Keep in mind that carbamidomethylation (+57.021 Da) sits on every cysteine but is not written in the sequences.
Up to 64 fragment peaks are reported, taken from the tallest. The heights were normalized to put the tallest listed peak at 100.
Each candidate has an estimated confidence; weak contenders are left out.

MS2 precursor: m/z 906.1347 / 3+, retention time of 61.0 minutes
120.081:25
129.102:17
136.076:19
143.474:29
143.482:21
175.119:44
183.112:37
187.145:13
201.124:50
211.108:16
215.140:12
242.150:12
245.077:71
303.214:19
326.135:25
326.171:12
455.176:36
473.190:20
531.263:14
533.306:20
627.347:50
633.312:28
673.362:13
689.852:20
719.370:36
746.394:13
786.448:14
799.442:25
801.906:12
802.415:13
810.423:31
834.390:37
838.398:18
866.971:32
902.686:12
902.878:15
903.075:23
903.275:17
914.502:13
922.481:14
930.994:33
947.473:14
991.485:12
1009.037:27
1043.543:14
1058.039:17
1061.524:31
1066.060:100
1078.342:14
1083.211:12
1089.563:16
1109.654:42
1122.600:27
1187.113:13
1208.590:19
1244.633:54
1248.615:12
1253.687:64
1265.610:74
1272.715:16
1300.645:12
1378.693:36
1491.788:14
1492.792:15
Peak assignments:
mz,ion
175.119,y1 +R
303.214,y2 +K
533.306,y4 +TE
719.370,y6 +AD
834.390,y7 +D
947.473,y8 +I
1061.524,y9 +N
531.263,y9^2+
1208.590,y10 +F
1265.610,y11 +G
633.312,y11^2+
1378.693,y12 +L
689.852,y12^2+
1491.788,y13 +L
746.394,y13^2+
810.423,y14^2+ +Q
866.971,y15^2+ +L
930.994,y16^2+ +Q
1009.037,y17^2+ +K[Formyl]
1066.060,y18^2+ +N
1122.600,y19^2+ +I
1187.113,y20^2+ +E
1244.633,y21^2+ +D
473.190,b4
801.906,y14-NH3^2+
922.481,y16-NH3^2+
211.108,b2-H2O
326.135,b3-H2O
455.176,b4-H2O
838.398,b7-H2O
201.124,a2
242.150,QL internal
245.077,DE internal
120.081,immonium F
802.415,y14-NH3^2+ M+1
1492.792,y13 M+1
Assignment: EVDEINK[Formyl]QLQLLGFNIDADTEKR
Probability correct: 0.90
Modifications: formylation on K7
Calculated mass: 2715.3715 Da
Mass error: +3.9 ppm
Explained intensity: 65%
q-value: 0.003
Protein: Mitotic chromosome and X-chromosome-associated protein mix-1 (mix-1, Q09591)
Location: 456-478
Measured neutral mass: 2715.382 Da
Order taken from the database: E1-V2, A18-D19, T20-E21

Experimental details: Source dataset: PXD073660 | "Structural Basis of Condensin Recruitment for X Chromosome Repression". This one is from Caenorhabditis elegans. Recombinant proteins cross-linked with 0.5 mM BS3, cross-linked bands excised from SDS-PAGE, in-gel trypsin digest; Vanquish Neo with 50 cm µPAC Neo column, 60 min gradient; Orbitrap Ascend DDA, stepped HCD. Sample details: treatment: BS3 cross-linking; dose: 0.5 mM BS3; extract: in-gel trypsin digest of cross-linked bands. Proteolysis was carried out with trypsin. The instrument used was Orbitrap Ascend.